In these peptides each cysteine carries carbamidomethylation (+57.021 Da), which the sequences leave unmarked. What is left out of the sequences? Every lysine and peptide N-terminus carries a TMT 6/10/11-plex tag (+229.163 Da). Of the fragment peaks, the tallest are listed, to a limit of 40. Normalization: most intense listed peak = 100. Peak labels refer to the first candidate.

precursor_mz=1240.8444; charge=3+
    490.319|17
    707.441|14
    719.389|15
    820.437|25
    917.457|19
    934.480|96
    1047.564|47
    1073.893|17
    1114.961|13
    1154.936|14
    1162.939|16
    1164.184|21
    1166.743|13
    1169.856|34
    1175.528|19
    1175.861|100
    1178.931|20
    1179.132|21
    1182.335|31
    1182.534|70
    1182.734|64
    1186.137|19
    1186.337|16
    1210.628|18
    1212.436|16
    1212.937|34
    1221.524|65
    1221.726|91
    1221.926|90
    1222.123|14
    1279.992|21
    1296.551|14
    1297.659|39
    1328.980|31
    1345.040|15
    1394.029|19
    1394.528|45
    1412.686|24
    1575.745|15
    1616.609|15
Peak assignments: y2 = 490.319 | b4 = 707.441 | y4 = 719.389 | y5 = 820.437 | y6-NH3 = 917.457 | y6 = 934.480 | y7 = 1047.564 | y8 = 1210.628 | b17^2 = 1212.436 | b17^2 isotope = 1212.937 | y9 = 1297.659 | b19-NH3^2 = 1328.980 | b20-H3PO4^2 = 1345.040 | b20^2 = 1394.029 | b20^2 isotope = 1394.528 | y10 = 1412.686 | y11 = 1575.745
Possible sequences:
  IHVQS[+79.9663]S[+79.9663]EDENEDDEEYDSYINTNDNK [90%]
PTMs: phosphorylation on S5 and phosphorylation on S6 | Precursor error: +0.9 ppm | Share of listed intensity explained: 38% | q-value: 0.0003 | Order not fixed by the main ion series: I1-Q4, S5-E15, N23-D24, N25-K26

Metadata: The origin of the sample is Plasmodium falciparum 3D7. Experimental condition: strain: 3D7 DiCre PP7-HA:loxP; material: schizonts (saponin-lysed parasite pellet); medium: RPMI 1640 with Albumax II in human erythrocytes; extract: SMOAC phosphopeptide enrichment, basic reversed-phase fractionation; tmt channels: vehicle (DMSO) vs rapamycin-induced PP7 disruption, 5 each; fraction: fraction 4. The peptides result from digestion with trypsin. Note that the data were acquired on Orbitrap Eclipse with CID fragmentation.